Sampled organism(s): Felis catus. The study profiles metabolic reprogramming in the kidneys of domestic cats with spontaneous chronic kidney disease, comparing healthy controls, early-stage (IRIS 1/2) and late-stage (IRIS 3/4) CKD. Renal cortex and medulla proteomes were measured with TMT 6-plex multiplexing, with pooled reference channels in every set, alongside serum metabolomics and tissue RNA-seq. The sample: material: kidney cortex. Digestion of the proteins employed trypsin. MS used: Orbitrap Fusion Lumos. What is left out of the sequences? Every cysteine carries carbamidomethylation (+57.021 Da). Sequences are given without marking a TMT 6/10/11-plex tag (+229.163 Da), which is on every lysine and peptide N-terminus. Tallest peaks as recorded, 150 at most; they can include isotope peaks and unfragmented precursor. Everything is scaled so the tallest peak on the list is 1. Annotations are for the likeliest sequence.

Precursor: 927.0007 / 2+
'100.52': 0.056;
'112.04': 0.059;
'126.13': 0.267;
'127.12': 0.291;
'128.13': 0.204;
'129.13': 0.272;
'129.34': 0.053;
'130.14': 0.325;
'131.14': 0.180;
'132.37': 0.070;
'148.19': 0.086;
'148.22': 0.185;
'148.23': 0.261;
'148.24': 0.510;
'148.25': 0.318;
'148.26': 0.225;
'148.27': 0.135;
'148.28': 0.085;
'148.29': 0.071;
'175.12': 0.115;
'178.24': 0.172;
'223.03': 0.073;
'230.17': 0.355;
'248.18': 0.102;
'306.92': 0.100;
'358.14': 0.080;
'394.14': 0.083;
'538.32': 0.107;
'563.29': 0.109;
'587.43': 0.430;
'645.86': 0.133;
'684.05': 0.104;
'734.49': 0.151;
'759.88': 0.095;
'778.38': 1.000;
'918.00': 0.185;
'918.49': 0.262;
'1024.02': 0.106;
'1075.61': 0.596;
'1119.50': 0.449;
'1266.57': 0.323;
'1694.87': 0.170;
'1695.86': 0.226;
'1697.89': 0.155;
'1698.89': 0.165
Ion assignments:
y1 +R 175.12
y5 563.29
y8 +GSA 778.38
y11 +PED 1119.50
y12 +F 1266.57
b1 +K 587.43
b2 +F 734.49
b5 +PED 1075.61
b8 2+ +GSA 645.86
precursor-H2O 2+ 918.00
precursor-NH3 2+ 918.49
cleaved tag 230.17
tag reporter 126.13
tag reporter 127.12
tag reporter 128.13
tag reporter 129.13
tag reporter 130.14
tag reporter 131.14
Top hit: KFPEDGSAPYGAR - good, 90%
Mods: only the fixed ones
Chemical formula: C78[13C]8H131N19[15N]2O24
Theoretical neutral mass: 1851.9885 Da
Cleavages seen: 5 of 12
Organism: Felis catus
Residues whose order the peaks leave open: P3-D5, G6-A8, P9-A12